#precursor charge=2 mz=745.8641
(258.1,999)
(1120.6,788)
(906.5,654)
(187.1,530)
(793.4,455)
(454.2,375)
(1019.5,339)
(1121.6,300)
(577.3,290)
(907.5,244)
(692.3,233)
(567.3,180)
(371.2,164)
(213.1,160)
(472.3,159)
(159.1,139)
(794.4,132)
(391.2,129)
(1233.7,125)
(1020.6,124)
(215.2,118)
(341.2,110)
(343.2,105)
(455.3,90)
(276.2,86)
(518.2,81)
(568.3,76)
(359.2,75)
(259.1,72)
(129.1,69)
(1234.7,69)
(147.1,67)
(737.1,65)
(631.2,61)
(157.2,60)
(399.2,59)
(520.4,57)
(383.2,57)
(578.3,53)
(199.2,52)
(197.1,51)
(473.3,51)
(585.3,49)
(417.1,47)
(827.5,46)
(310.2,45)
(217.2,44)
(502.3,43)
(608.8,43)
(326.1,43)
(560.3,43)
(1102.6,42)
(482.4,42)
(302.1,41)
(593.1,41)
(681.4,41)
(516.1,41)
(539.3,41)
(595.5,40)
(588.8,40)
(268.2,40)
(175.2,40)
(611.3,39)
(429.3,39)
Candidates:
1. N[Deamidated]AAITIITDGEDEK	98%
Mods: deamidation on N1
Formula: C62H103N15O27
Calculated mass: 1489.7148 Da
Explained intensity: 76%
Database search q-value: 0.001
Protein match: Phosphocarrier, HPr family (Ccel_0806, B8I8F1)
Organism: Ruminiclostridium cellulolyticum
Measured neutral mass: 1489.714 Da
Order not fixed by the main ion series: N1-A2
Annotation:
* 129.1 = y1-H2O
* 147.1 = y1
* 159.1 = a2
* 187.1 = b2
* 258.1 = b3
* 276.2 = y2
* 343.2 = a4
* 371.2 = b4
* 391.2 = y3
* 472.3 = b5
* 473.3 = b5 M+1
* 502.3 = y4-H2O
* 520.4 = y4
* 560.3 = y5-NH3
* 567.3 = b6-H2O
* 577.3 = y5
* 578.3 = y5 M+1
* 585.3 = b6
* 681.4 = b7-NH3
* 692.3 = y6
* 737.1 = parent-H2O²⁺
* 793.4 = y7
* 794.4 = y7 M+1
* 906.5 = y8
* 907.5 = y8 M+1
* 1019.5 = y9
* 1020.6 = y9 M+1
* 1102.6 = y10-H2O
* 1120.6 = y10
* 1121.6 = y10 M+1
* 1233.7 = y11
* 1234.7 = y11 M+1

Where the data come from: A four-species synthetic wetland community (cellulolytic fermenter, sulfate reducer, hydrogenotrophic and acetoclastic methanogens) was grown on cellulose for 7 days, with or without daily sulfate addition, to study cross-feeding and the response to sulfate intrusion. Proteins were proteolysed with trypsin. The instrument in this experiment was LTQ Orbitrap Elite; ions were fragmented by HCD. Expect fragment mass errors of up to 0.5 m/z.